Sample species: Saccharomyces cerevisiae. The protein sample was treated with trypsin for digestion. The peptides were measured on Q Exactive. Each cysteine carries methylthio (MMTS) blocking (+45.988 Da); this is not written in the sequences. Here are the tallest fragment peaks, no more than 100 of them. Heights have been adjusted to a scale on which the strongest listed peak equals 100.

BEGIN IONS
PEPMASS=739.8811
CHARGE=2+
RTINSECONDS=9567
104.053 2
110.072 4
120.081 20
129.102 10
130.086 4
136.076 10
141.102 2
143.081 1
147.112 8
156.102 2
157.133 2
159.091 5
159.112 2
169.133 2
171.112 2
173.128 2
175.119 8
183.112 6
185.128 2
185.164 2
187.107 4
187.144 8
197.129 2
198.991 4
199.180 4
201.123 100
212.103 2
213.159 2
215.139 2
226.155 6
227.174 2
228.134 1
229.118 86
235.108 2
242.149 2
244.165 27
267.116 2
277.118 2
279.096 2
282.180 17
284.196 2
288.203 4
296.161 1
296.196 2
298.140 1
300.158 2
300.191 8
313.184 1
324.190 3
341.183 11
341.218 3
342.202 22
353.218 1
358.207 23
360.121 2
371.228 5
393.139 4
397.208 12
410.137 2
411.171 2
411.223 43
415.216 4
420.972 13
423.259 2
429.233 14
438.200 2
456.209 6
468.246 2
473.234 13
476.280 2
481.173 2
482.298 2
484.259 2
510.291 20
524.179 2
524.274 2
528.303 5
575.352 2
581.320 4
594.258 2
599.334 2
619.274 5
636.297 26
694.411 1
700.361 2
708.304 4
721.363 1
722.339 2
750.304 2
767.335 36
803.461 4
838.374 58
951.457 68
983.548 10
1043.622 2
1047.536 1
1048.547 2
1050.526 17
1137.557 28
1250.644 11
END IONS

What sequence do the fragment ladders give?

The precursor m/z of 739.8811 at charge 2+ translates to a neutral mass of 1477.748 Da.

From the C-terminus, the y series, with water plus one proton (19.018) as its origin:
y1 147.112: +128.094 = K
y2 244.165: +97.053 = P
y3 358.207: +114.042 = N
y4 473.234: +115.027 = D
y5 636.297: +163.063 = Y
y6 767.335: +131.038 = M
y7 838.374: +71.039 = A
y8 951.457: +113.083 = L/I
y9 1050.526: +99.069 = V
y10 1137.557: +87.031 = S
y11 1250.644: +113.087 = L/I
Gap from the last y ion to MH+: 228.11 = a gap that may be D + L/I, or E + V, or M + P (this step gives no order)

Stepping through the b ions from the N-terminus, beginning from a proton (1.007):
b2 229.118: +228.111 = a gap that may be D + L/I, or E + V, or M + P (this step gives no order)
b3 342.202: +113.084 = L/I
b4 429.233: +87.031 = S
b5 528.303: +99.070 = V

These singly charged ions give only part of the sequence: <gap 228.111>LSVLAMYDNPK. L stands for leucine or isoleucine, which have the same mass.

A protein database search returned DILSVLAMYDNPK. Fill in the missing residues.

Gap 228.111 -> DI (228.111)
Whole peptide: calculated 1477.749 Da, measured 1477.748.

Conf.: very high, 99%
Explained peaks: 104.053 [Imm-M] | 129.102 [y1-H2O] | 130.086 [y1-NH3] | 136.076 [Imm-Y] | 147.112 [y1] | 157.133 [int(LA-CO)] | 159.112 [int(SV-CO)] | 185.128 [int(LA)] | 185.164 [int(VL-CO)] | 187.107 [int(SV)] | 199.180 [int(IL-CO)] | 201.123 [a2] | 212.103 [int(NP)] | 213.159 [int(VL)] | 226.155 [y2-H2O] | 227.174 [int(IL)] | 229.118 [b2] | 244.165 [y2] | 279.096 [int(YD)] | 282.180 [int(LSV-H2O)] | 284.196 [int(VLA)] | 300.191 [int(LSV)] | 324.190 [b3-H2O] | 341.183 [y3-NH3] | 342.202 [b3] | 358.207 [y3] | 371.228 [int(SVLA)] | 393.139 [int(YDN)] | 410.137 [int(MYD)] | 411.223 [b4-H2O] | 429.233 [b4] | 456.209 [y4-NH3] | 473.234 [y4] | 481.173 [int(AMYD)] | 510.291 [b5-H2O] | 524.179 [int(MYDN)] | 528.303 [b5] | 619.274 [y5-NH3] | 636.297 [y5] | 694.411 [b7-H2O] | 750.304 [y6-NH3] | 767.335 [y6] | 838.374 [y7] | 951.457 [y8] | 1050.526 [y9] | 1137.557 [y10] | 1250.644 [y11]